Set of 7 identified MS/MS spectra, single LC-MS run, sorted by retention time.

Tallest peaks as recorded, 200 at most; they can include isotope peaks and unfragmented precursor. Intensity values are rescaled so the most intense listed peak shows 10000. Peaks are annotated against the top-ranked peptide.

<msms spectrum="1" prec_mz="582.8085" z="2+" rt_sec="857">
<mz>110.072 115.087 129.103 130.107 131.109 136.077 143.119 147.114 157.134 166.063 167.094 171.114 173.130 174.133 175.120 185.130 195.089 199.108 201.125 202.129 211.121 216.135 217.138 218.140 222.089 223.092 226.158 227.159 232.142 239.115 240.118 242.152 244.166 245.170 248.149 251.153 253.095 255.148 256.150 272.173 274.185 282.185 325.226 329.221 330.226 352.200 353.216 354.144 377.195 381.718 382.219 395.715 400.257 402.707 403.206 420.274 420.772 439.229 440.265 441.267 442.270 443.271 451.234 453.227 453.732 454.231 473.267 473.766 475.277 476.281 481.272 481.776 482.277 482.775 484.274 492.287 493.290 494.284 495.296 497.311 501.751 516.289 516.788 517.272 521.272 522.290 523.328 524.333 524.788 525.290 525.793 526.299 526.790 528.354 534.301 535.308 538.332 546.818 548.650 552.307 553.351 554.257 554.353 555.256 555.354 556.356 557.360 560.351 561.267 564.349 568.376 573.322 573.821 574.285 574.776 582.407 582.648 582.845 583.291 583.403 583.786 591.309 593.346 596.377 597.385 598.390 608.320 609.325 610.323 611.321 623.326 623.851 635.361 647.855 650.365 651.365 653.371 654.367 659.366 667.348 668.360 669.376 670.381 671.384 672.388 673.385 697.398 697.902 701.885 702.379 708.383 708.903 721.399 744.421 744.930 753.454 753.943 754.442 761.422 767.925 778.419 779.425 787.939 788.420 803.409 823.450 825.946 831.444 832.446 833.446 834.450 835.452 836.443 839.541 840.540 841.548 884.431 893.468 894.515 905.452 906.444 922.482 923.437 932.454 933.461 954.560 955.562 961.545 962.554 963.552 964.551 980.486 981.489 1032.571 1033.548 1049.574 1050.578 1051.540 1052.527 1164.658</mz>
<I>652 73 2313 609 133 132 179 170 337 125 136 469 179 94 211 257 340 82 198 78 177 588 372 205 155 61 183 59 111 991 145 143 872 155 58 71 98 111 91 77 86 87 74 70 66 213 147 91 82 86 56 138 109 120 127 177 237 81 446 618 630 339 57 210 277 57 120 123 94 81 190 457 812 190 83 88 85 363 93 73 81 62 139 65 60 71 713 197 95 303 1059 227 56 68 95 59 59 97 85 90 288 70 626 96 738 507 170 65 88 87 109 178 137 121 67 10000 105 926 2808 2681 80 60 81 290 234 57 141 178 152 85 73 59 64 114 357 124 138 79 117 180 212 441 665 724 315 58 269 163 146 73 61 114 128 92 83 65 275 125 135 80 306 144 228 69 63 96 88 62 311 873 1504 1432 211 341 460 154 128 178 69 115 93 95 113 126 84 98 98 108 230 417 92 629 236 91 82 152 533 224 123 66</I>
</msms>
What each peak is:
- y1+ +R, 175.120
- y2+ +V, 274.185
- y4+ +GY, 494.284
- y5+ +V, 593.346
- y6+ +G, 650.365
- y7+ +A, 721.399
- y8+ +G, 778.419
- y9+ +D, 893.468
- y10+ +S, 980.486
- y11+ +A, 1051.540
- b2+ +LA, 185.130
- b7-H2O+, 554.257
- a2+, 157.134
- a3+, 244.166
- precursor-NH3++, 574.285
- Imm-Y, 136.077
- a3+ M+1, 245.170
- y6+ M+1, 651.365
- y8+ M+1, 779.425
- y10+ M+1, 981.489
Rank 1: LASDGAGVGYVR
Estimated probability: 90%
Other possibilities: none close
Modified residues: none | Formula: C50H81N15O17 | Matched intensity: 8% | Bonds covered: 10 of 11
Apparently also in the isolation window: THLSLTHDPTLKGVPK (3+, m/z 582.00): y1+ 147.114, b2+ 239.115, b3+ 352.200, y4+ 400.257, b4+ 439.229, y5+ 528.354, y8+ 839.541, b8+ 905.452, y9+ 954.560

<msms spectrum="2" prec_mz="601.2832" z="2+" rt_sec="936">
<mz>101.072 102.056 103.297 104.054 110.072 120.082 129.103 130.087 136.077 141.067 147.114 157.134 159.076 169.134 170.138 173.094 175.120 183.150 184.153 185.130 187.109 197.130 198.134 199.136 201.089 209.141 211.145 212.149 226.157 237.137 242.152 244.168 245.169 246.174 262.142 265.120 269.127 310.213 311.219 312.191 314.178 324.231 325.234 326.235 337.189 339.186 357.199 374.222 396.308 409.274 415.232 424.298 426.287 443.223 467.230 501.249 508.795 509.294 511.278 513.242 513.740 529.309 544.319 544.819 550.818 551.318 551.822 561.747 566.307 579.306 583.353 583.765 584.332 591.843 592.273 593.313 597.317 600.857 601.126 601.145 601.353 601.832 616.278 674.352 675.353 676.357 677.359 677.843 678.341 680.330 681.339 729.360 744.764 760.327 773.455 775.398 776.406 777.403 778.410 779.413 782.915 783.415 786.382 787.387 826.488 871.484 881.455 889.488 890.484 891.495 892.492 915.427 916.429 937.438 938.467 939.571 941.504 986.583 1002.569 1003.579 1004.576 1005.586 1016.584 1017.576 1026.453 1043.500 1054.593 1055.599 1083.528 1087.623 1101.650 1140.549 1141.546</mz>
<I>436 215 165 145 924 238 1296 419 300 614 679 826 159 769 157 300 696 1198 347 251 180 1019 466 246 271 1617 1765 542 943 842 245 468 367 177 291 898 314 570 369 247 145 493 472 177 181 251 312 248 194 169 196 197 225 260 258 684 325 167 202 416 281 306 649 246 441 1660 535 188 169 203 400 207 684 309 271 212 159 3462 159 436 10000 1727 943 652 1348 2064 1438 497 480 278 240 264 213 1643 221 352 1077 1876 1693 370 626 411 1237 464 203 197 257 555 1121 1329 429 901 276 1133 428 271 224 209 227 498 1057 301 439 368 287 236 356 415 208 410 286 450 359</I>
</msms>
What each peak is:
- y1+ +R, 175.120
- y3+ +YY, 501.249
- y4+ +D, 616.278
- y5+ +I, 729.360
- y6+ +G, 786.382
- y7+ +E, 915.427
- b2+ +GT, 159.076
- y8-NH3+, 1026.453
- y8-H2O++, 513.242
- b2-H2O+, 141.067
- b3-H2O+, 269.127
- precursor-H2O++, 592.273
- Imm-Q, 101.072
- Imm-E, 102.056
- Imm-Y, 136.077
- y8-H2O++ M+1, 513.740
- y6+ M+1, 787.387
- y7+ M+1, 916.429
Rank 1: GTQEGIDYYR
Estimated probability: 90%
Other possibilities: none close
Modified residues: none | Formula: C52H76N14O19 | Matched intensity: 11% | Bonds covered: 7 of 9

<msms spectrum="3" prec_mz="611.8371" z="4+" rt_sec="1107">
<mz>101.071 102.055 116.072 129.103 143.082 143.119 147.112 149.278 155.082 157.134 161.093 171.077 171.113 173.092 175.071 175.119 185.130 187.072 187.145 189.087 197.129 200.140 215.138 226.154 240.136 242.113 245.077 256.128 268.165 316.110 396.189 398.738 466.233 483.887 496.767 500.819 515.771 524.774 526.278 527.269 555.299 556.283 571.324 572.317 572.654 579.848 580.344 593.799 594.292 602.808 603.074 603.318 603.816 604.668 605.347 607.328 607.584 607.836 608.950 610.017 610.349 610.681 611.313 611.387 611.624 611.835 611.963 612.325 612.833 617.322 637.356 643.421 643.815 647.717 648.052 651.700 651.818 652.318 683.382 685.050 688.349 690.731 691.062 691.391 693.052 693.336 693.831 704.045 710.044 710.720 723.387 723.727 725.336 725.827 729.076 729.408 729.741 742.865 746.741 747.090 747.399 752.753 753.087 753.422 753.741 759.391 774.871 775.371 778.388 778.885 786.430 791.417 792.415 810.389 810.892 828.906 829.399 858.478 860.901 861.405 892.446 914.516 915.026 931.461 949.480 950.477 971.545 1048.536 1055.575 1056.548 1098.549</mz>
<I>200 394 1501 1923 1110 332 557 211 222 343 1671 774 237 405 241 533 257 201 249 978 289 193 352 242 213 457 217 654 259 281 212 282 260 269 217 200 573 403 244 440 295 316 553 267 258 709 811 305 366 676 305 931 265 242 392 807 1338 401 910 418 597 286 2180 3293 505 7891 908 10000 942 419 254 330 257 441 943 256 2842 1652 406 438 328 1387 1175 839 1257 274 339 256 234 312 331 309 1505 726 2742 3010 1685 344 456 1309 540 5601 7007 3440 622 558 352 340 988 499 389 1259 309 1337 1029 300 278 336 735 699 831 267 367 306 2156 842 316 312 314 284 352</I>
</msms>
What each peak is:
- y1+ +K, 147.112
- y3++ +LL, 187.145
- y5+ +NR, 643.421
- y8++ +TQK, 500.819
- y10++ +GT, 579.848
- y11++ +D, 637.356
- y13++ +GD, 723.387
- y15+++ +IR, 572.317
- y16++ +I, 914.516
- y16+++, 610.017
- y17+++ +I, 647.717
- y18+++ +E, 690.731
- y19+++ +D, 729.076
- y20+++ +A, 752.753
- y21+++ +T, 786.430
- b2+ +ST, 189.087
- b10+, 1056.548
- b12++ +DD, 643.815
- y1-H2O+, 129.103
- b2-H2O+, 171.077
- b3-H2O+, 242.113
- b16-NH3++, 828.906
- b17-H2O++, 892.446
- b18-H2O++, 949.480
- a2+, 161.093
- precursor-H2O++++, 607.328
- precursor-NH3++++, 607.584
- precursor++++, 611.835
- Imm-Q, 101.071
- Imm-E, 102.055
- y15+++ M+1, 572.654
- precursor-NH3++++ M+1, 607.836
- y16+++ M+1, 610.349
- y16+++ M+2, 610.681
- y17+++ M+1, 648.052
- y18+++ M+1, 691.062
- y18+++ M+2, 691.391
- y19+++ M+1, 729.408
- y19+++ M+2, 729.741
- y20+++ M+1, 753.087
- y20+++ M+2, 753.422
- y16++ M+1, 915.026
Rank 1: STADEIIIRGDDGTTQKNRLLK
Estimated probability: 99%
Other possibilities: none close
Modified residues: none | Formula: C102H178N32O37 | Matched intensity: 47% | Bonds covered: 15 of 21

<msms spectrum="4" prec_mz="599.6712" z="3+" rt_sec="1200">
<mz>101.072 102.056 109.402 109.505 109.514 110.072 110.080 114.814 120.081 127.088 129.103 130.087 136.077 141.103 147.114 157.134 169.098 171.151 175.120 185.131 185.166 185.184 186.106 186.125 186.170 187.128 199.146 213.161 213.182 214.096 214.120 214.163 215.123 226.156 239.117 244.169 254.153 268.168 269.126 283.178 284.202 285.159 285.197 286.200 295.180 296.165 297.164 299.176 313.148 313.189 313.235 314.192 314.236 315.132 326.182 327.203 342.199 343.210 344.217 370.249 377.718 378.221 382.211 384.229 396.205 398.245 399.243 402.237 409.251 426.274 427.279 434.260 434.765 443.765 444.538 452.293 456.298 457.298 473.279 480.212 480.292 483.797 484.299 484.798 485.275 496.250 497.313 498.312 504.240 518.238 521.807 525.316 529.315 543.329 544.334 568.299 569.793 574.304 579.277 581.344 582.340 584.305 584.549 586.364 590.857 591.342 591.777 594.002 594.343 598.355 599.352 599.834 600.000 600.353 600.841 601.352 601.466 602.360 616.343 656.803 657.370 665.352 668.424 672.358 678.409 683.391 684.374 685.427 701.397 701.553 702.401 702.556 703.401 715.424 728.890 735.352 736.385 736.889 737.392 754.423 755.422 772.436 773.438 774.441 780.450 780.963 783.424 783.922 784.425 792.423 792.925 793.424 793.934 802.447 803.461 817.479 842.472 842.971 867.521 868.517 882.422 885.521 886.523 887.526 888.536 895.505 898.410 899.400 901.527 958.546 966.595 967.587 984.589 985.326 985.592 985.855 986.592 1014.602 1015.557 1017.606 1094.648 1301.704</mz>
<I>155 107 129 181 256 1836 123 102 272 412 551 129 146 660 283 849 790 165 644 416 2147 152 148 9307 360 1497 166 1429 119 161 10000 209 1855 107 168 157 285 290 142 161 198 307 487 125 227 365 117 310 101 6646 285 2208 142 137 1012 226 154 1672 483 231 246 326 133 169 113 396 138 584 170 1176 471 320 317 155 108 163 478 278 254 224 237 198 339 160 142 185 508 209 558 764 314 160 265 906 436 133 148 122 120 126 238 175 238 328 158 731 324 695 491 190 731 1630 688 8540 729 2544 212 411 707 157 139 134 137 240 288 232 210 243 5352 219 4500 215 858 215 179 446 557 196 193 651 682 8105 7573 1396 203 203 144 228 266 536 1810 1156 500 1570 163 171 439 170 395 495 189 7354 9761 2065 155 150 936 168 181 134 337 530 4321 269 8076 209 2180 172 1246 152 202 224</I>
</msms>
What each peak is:
- y1+ +R, 175.120
- y5+, 715.424
- y6+ +W, 901.527
- y7+ +G, 958.546
- y8+ +G, 1015.557
- y11++ +AEQ, 672.358
- y14++ +VAA, 792.925
- y15++ +V, 842.472
- b2+ +LV, 213.161
- b13++, 684.374
- y14-H2O++, 783.922
- y14-NH3++, 784.425
- a2+, 185.166
- precursor-NH3+++, 594.002
- Imm-Q, 101.072
- Imm-E, 102.056
- y14++ M+1, 793.424
- y15++ M+1, 842.971
Rank 1: LVVAAAEQGGWRERVR
Estimated probability: 90%
Other possibilities: none close
Modified residues: none | Formula: C78H129N27O22 | Matched intensity: 7% | Bonds covered: 9 of 15
Apparently also in the isolation window: NVVLATGSLPAR (2+, m/z 599.36): b2+ 214.120, b3+ 313.189, y3+ 343.210, b4+ 426.274, y4+ 456.298, b5+ 497.313, y5+ 543.329, b6+ 598.355, y6+ 600.353, y7+ 701.397, y8+ 772.436, y9+ 885.521, y10+ 984.589

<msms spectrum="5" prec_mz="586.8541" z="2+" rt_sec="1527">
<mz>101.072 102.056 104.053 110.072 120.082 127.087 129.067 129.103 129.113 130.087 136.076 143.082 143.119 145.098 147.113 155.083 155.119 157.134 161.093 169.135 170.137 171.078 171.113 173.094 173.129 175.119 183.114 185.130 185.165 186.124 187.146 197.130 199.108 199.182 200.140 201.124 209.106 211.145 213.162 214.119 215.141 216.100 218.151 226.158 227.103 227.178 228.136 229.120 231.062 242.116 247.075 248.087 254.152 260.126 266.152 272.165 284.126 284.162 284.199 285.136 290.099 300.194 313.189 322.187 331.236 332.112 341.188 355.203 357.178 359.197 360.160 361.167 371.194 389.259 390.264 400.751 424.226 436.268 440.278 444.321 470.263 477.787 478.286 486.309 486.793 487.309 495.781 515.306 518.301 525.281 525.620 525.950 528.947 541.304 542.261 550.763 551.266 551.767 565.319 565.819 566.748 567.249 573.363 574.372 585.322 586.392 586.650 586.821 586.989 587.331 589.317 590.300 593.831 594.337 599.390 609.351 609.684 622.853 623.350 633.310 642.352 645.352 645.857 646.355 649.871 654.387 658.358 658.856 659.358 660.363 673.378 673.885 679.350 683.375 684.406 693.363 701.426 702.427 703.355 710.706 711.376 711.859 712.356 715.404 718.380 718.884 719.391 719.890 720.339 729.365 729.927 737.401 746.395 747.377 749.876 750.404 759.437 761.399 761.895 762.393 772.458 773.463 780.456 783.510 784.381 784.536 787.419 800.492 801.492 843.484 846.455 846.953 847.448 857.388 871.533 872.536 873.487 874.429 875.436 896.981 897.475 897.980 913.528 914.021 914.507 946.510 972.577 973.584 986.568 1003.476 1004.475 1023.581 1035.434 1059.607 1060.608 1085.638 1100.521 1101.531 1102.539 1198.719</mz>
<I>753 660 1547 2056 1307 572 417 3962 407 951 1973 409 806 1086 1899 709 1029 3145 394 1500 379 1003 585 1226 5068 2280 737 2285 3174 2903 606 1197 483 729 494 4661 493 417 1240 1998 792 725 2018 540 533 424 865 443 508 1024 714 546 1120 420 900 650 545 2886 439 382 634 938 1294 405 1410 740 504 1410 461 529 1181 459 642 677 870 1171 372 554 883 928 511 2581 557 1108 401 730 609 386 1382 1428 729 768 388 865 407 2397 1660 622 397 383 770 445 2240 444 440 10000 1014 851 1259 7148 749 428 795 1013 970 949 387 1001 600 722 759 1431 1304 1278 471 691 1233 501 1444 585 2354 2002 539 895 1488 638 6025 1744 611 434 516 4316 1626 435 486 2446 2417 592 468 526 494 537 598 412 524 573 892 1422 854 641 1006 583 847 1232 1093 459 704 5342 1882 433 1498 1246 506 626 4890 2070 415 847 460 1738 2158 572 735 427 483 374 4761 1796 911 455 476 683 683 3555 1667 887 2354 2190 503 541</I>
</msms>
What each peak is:
- y1+ +K, 147.113
- y2+ +A, 218.151
- y3+ +I, 331.236
- y4+ +L, 444.321
- y5+ +E, 573.363
- y6+ +Q, 701.426
- y7+ +V, 800.492
- y7++, 400.751
- y8+ +A, 871.533
- y8++, 436.268
- y9+ +T, 972.577
- y9++, 486.793
- y10+ +S, 1059.607
- b2+ +LS, 201.124
- y1-H2O+, 129.103
- y1-NH3+, 130.087
- y2-H2O+, 200.140
- y9-H2O++, 477.787
- b2-H2O+, 183.114
- b3-H2O+, 284.162
- b4-H2O+, 355.203
- b7-H2O+, 711.376
- a2+, 173.129
- internal STA-H2O, 242.116
- internal STA, 260.126
- internal VQE, 357.178
- internal STAV, 359.197
- internal QEL, 371.194
- internal VQEL, 470.263
- Imm-Q, 101.072
- Imm-E, 102.056
- y9-H2O++ M+1, 478.286
- y5+ M+1, 574.372
- y6+ M+1, 702.427
- y7+ M+1, 801.492
- y8+ M+1, 872.536
- y9+ M+1, 973.584
- y10+ M+1, 1060.608
Rank 1: LSTAVQELIAK
Estimated probability: 99%
Other possibilities: none close
Modified residues: none | Formula: C52H93N13O17 | Matched intensity: 30% | Bonds covered: 10 of 10

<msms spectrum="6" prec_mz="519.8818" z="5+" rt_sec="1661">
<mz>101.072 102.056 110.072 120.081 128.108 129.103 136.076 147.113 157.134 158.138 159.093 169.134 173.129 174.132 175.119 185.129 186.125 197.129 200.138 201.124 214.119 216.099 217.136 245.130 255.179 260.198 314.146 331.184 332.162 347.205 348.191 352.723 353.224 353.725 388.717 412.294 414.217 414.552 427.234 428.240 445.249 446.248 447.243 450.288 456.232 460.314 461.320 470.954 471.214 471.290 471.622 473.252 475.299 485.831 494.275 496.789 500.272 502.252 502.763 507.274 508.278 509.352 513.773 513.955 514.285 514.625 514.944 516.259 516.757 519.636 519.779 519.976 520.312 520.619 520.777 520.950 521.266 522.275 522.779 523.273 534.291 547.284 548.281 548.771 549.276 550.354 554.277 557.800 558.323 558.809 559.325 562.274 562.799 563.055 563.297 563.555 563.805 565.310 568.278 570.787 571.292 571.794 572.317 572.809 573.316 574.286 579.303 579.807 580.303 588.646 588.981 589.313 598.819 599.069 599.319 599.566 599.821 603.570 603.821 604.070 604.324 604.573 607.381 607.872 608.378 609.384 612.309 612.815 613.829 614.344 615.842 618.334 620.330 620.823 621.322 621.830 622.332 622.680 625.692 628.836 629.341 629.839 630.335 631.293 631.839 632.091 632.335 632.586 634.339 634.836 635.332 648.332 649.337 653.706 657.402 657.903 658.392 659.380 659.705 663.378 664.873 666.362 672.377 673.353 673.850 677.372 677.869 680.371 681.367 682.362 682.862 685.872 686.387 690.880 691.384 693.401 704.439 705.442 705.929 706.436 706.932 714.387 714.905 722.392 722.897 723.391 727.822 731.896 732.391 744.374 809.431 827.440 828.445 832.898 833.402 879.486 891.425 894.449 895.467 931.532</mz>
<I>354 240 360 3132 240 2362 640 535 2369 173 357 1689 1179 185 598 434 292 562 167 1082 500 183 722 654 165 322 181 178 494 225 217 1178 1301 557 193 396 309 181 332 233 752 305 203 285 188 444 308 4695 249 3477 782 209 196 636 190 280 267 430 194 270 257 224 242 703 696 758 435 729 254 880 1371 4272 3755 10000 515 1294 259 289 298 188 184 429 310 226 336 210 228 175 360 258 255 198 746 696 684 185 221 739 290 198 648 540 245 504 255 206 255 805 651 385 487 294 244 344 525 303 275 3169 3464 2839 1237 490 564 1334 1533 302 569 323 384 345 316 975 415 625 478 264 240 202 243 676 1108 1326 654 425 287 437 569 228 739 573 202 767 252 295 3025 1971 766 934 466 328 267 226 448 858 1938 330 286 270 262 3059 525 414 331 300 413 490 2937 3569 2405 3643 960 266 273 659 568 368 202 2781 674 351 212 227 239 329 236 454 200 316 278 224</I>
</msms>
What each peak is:
- y1+ +R, 175.119
- y5+, 547.284
- y6+ +T, 648.332
- y7++ +K, 388.717
- y10++ +EKY, 598.819
- y11++ +A, 634.339
- y12++ +L, 690.880
- b2+ +AL, 185.129
- b3+ +Y, 348.191
- y12-NH3++, 682.362
- b10-H2O++, 599.319
- a2+, 157.134
- Imm-Q, 101.072
- Imm-E, 102.056
- Imm-H, 110.072
- Imm-F, 120.081
- Imm-Y, 136.076
- a2+ M+1, 158.138
- b10-H2O++ M+1, 599.821
- y11++ M+1, 634.836
- y6+ M+1, 649.337
- y12-NH3++ M+1, 682.862
- y12++ M+1, 691.384
Rank 1: ALYFRQGLEHLAEKYKTGESVR
Estimated probability: 90%
Other possibilities: none close
Modified residues: none | Formula: C117H183N33O34 | Matched intensity: 11% | Bonds covered: 9 of 21

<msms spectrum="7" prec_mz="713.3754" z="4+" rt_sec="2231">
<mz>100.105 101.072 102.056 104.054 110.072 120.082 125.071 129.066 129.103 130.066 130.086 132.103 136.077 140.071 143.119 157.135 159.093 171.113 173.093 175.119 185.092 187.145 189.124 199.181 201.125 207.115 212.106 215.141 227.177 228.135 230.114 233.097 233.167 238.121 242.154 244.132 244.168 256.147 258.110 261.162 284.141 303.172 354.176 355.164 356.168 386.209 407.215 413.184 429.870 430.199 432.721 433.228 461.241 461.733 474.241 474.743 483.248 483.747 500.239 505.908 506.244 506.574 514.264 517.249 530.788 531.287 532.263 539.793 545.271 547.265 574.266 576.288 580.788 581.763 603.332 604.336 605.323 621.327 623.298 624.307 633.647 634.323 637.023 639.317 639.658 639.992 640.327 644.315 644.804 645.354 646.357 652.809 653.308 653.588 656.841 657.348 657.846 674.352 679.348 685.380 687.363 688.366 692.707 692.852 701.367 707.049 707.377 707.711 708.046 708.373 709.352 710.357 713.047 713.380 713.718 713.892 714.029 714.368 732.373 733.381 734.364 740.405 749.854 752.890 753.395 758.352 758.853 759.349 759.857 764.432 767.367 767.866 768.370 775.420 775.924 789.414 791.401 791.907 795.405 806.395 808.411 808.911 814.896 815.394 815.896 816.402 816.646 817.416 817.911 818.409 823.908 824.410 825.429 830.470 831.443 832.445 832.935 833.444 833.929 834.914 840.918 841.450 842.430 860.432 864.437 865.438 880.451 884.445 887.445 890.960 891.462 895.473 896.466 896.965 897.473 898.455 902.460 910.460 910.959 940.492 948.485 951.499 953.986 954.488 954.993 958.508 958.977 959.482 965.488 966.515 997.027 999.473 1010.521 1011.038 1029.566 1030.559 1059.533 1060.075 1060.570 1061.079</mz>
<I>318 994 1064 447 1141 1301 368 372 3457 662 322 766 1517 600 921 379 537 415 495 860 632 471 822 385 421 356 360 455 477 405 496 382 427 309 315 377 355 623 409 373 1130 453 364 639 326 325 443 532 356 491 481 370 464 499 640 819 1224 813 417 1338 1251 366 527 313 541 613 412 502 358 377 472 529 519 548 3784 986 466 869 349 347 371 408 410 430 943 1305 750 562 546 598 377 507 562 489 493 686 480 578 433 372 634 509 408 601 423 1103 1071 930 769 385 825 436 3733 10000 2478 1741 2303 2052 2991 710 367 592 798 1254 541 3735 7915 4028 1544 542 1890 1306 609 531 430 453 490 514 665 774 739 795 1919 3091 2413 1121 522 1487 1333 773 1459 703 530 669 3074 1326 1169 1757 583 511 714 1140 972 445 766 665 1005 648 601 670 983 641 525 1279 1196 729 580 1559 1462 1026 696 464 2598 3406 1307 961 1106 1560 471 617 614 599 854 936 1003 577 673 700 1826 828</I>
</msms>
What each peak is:
- y1+ +R, 175.119
- y3+ +TM, 407.215
- y5+ +PV, 603.332
- y6+ +E, 732.373
- y7+ +V, 831.443
- y17++, 997.027
- b2+ +LL, 227.177
- b14++, 775.420
- b15++ +D, 832.935
- b16++ +Q, 896.965
- b17++ +N, 953.986
- b18++ +L, 1010.521
- b19++ +V, 1060.075
- b19+++, 707.049
- a2+, 199.181
- precursor++++, 713.380
- Imm-Q, 101.072
- Imm-E, 102.056
- Imm-M, 104.054
- Imm-F, 120.082
- y5+ M+1, 604.336
- b19+++ M+1, 707.377
- b19+++ M+2, 707.711
- b19+++ M+3, 708.046
- y6+ M+1, 733.381
- b14++ M+1, 775.924
- y7+ M+1, 832.445
- b15++ M+1, 833.444
- b16++ M+1, 897.473
- b17++ M+1, 954.488
- b17++ M+2, 954.993
Rank 1: LLSEKDATAIRGFFDQNLVEPVTMR
Estimated probability: 90%
Other possibilities: none close
Modified residues: none | Formula: C126H204N34O39S | Matched intensity: 25% | Bonds covered: 11 of 24

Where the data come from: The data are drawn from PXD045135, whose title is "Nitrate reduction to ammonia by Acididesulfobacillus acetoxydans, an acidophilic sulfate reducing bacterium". Species sampled: Acididesulfobacillus acetoxydans. Sample details: strain: DSM 29876; material: cells; medium: anoxic basal medium with glycerol and yeast extract; time: mid-exponential phase; treatment: sulfate as electron acceptor (20 mM sulfate). Protein cleavage by trypsin. The instrument in this experiment was Orbitrap Exploris 480; ions were fragmented by HCD.